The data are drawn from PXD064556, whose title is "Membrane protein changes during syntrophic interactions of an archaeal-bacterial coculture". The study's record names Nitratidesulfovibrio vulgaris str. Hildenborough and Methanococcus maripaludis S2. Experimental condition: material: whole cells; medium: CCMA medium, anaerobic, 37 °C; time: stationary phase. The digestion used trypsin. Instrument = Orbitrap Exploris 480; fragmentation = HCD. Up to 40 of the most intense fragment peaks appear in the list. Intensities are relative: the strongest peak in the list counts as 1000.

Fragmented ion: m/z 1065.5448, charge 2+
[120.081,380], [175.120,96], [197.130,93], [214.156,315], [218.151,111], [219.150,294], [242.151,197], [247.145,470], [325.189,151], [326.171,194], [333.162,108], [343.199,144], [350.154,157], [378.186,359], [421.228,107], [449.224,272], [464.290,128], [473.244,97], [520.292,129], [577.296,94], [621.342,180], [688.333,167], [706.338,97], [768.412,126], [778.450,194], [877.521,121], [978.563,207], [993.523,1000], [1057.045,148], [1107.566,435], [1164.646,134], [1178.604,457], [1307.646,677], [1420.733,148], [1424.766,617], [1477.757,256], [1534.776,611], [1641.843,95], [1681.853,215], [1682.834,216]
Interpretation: FVMAFGGIEANPQFTTLMR (probable, 90%)
Modifications: none | Error: +14.7 ppm | Matched intensity: 64% | Bonds covered: 14 of 18 | Source protein: Alcohol dehydrogenase, iron-containing (DVU_2201, Q729Z6) | Location: 58-76 | Taxon: Nitratidesulfovibrio vulgaris | Precursor neutral mass: 2129.075 Da
Annotation:
| m/z | ion |
|---|---|
| 120.081 | immonium F |
| 175.120 | y1 |
| 219.150 | a2 |
| 247.145 | b2 |
| 350.154 | internal MAF |
| 378.186 | b3 |
| 421.228 | a4 |
| 449.224 | b4 |
| 520.292 | y4 |
| 621.342 | y5 |
| 768.412 | y6 |
| 993.523 | y8 |
| 1107.566 | y9 |
| 1178.604 | y10 |
| 1307.646 | y11 |
| 1420.733 | y12 |
| 1477.757 | y13 |
| 1534.776 | y14 |
| 1681.853 | y15 |
Probably co-isolated: QITFSEPYWTVSQVFVAK [z=2] - y2 218.151, b2 242.151, b3 343.199, y4 464.290, y7 778.450, y8 877.521, y9 978.563, y10 1164.646, y12 1424.766